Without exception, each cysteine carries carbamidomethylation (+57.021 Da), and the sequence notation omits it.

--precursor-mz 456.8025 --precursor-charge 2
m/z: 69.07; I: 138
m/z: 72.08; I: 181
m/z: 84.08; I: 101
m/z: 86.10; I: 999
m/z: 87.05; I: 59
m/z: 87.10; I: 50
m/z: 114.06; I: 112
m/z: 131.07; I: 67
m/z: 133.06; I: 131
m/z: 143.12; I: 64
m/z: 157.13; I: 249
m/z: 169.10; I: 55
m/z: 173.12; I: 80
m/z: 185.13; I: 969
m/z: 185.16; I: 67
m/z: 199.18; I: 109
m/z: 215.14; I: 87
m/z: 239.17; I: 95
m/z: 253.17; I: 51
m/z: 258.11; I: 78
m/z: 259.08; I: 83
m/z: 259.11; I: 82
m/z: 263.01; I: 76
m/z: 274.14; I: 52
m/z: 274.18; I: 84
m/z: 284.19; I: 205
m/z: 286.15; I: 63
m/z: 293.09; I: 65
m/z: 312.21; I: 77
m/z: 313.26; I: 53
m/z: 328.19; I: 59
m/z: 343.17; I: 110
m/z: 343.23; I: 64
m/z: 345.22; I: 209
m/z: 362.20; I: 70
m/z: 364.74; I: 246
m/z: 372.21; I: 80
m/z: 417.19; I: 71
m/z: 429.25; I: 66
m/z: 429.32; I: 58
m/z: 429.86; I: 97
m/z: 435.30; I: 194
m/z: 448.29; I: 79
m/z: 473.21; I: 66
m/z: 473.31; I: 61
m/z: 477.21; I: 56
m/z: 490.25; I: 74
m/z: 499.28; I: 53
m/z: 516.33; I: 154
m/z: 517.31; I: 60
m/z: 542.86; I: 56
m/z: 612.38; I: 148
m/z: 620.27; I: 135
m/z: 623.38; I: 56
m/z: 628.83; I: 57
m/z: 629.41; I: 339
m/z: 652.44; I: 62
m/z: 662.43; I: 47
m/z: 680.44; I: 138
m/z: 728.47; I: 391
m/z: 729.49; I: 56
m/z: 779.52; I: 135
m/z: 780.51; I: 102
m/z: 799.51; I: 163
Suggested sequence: IAVIK[Carbamyl]AVR
P(correct): 90%
Modifications: carbamylation on K5
Chemical formula: C41H77N13O10
Matched intensity: 53%
Bonds covered: 6 of 7
Source protein: 50S ribosomal protein L12-1 (L484_020519, W9SPV7)
Order not shown by the fragments: V7-R8
Peak identities: 72.08 (V immonium), 86.10 (L/I immonium), 157.13 (a2), 185.13 (b2), 274.18 (y2), 284.19 (b3), 345.22 (y3), 364.74 (y6^2+), 448.29 (prec-17^2+), 516.33 (y4), 612.38 (y5-17), 629.41 (y5), 728.47 (y6), 799.51 (y7)

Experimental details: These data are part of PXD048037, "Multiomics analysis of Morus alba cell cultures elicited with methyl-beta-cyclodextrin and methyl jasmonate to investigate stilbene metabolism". Material from Morus alba was analysed. Conditions of this sample: material: suspension culture cells; extract: total protein, phenol extraction, tryptic digest. Digestion enzyme: trypsin. Fragmentation by CID; spectra measured on 6550 iFunnel Q-TOF LC/MS.